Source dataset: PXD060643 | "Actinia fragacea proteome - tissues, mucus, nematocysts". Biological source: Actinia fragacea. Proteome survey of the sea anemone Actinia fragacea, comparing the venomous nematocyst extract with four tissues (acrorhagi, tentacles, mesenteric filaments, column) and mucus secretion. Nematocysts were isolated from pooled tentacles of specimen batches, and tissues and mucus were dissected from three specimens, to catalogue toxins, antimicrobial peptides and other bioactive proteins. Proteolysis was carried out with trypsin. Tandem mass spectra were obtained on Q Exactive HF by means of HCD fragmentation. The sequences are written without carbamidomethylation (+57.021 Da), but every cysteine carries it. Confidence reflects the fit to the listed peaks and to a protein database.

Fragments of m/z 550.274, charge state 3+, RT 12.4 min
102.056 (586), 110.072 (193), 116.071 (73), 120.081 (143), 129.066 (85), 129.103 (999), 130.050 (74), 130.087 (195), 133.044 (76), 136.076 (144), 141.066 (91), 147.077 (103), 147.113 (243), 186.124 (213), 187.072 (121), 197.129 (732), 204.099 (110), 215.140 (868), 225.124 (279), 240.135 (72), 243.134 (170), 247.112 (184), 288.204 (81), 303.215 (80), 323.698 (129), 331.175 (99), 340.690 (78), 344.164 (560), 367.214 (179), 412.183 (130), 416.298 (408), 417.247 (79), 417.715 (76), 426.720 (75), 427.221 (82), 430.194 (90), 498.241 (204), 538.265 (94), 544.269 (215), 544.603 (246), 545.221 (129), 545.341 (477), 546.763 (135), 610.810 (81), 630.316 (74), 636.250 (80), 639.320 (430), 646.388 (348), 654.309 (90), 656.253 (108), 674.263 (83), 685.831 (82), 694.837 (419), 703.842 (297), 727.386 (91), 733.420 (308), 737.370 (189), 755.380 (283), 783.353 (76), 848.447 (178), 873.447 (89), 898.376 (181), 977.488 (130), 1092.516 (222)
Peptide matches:
  ELEGKDEDSTEIRK	99%
Formula: C67H113N19O29
Calculated mass: 1647.7952 Da
Share of listed intensity explained: 64%
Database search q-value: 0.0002
Fragment matches: 102.056 = a(1), 129.103 = y(1)-H2O, 130.087 = y(1)-NH3, 147.113 = y(1), 186.124 = int GK, 187.072 = int EG, 215.140 = a(2), 225.124 = b(2)-H2O, 243.134 = b(2), 303.215 = y(2), 323.698 = y(5)²⁺, 367.214 = y(6)²⁺, 416.298 = y(3), 430.194 = int EGKD, 544.269 = prec-H2O³⁺, 544.603 = prec-H2O³⁺ iso1, 545.341 = y(4), 546.763 = y(9)²⁺, 610.810 = y(10)²⁺, 630.316 = y(11)-H2O²⁺, 639.320 = y(11)²⁺, 646.388 = y(5), 654.309 = b(6)-H2O, 694.837 = y(12)-H2O²⁺, 703.842 = y(12)²⁺, 733.420 = y(6), 783.353 = b(7)-H2O, 848.447 = y(7), 898.376 = b(8)-H2O, 977.488 = y(8), 1092.516 = y(9)